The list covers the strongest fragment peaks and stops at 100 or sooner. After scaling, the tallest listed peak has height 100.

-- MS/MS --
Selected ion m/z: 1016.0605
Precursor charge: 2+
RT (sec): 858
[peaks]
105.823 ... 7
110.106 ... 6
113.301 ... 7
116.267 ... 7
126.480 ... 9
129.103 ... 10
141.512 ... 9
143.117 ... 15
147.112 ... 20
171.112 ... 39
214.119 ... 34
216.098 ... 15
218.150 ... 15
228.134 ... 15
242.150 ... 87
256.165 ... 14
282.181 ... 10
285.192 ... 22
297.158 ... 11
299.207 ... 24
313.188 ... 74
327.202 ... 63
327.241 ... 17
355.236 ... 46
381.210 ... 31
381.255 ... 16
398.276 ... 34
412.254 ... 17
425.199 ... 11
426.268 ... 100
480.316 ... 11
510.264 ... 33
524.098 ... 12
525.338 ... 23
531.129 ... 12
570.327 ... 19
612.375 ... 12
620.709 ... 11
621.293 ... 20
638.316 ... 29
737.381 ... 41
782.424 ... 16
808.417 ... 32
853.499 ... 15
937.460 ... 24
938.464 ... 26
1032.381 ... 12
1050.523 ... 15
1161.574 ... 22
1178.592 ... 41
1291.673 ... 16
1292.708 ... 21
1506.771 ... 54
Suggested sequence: VAAALVSQIQLEAVQEYAK (almost certain, 99%)
Modifications: none | Formula: C91H151N23O29 | Theoretical neutral mass: 2030.1048 Da | Precursor mass error: +0.8 ppm | Share of listed intensity explained: 75% | Backbone bonds with an ion: 16 of 18 | Neutral mass: 2030.106 Da | Order not shown by the fragments: V1-A2, Q10-L11
What each peak is: 147.112 y1, 218.150 y2, 381.210 y3, 510.264 y4, 638.316 y5, 737.381 y6, 808.417 y7, 937.460 y8, 1178.592 y10, 1291.673 y11, 1506.771 y13, 171.112 b2, 242.150 b3, 313.188 b4, 426.268 b5, 525.338 b6, 612.375 b7, 853.499 b9, 129.103 y1-H2O, 621.293 y5-NH3, 1161.574 y10-NH3, 143.117 a2, 285.192 a4, 398.276 a5, 214.119 internal-AAA, 216.098 internal-SQ, 228.134 internal-VQ, 256.165 internal-AAL, 327.202 internal-AAAL, 938.464 y8 isotope

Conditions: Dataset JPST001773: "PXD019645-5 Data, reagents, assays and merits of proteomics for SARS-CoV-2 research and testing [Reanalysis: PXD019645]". Enzyme: trypsin. Recorded on Orbitrap Fusion Lumos.